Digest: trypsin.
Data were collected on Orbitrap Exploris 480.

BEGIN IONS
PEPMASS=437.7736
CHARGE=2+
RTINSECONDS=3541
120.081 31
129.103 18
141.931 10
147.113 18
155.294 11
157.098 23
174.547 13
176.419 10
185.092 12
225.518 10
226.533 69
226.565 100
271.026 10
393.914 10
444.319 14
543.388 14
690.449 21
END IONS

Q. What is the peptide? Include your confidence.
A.
#1 SPFVIAIK, 0.99

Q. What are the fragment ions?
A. y1 (147.113), y4 (444.319), y5 (543.388), y6 (690.449), b2 (185.092), y1-H2O (129.103), a2 (157.098), imm(F) (120.081)

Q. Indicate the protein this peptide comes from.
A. Amino acid permease/ SLC12A domain-containing protein (DAEQUDRAFT_2162, A0A165UBQ0, Daedalea quercina), residues 317 to 324; number of other genes with the same peptide: 3.

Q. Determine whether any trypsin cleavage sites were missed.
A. Zero.